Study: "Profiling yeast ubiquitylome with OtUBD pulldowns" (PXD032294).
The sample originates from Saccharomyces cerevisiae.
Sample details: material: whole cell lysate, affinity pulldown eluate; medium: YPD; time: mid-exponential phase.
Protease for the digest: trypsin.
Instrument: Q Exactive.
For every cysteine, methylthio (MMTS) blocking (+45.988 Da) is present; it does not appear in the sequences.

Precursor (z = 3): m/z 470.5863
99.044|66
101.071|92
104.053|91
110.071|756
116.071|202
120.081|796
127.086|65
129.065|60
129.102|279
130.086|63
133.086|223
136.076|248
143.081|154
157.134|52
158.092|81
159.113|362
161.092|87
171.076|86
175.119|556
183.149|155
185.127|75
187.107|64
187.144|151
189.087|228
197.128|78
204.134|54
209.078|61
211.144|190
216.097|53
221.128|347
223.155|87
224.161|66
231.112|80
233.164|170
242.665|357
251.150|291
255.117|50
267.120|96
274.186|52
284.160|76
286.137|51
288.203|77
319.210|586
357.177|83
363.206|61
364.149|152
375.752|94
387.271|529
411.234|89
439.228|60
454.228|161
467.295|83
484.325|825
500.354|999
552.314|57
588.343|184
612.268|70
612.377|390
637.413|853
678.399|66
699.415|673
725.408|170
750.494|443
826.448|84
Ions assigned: 175.119: y1; 274.186: y2; 387.271: y3; 484.325: y4; 242.665: y4^2+; 612.377: y6; 699.415: y7; 612.268: b5; 158.092: y1-17; 467.295: y4-17; 231.112: b2-18; 221.128: a2; 216.097: int(SGA); 364.149: int(FTD); 120.081: immonium F
Possible peptides:
  TFTDFVSGAPIVR, probability 99%
Modified residues: none; Molecular formula: C65H100N16O19; Calculated mass: 1408.7351 Da; Precursor mass error: +1.4 ppm; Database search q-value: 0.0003; Residues whose order the peaks leave open: T1-F5, G8-A9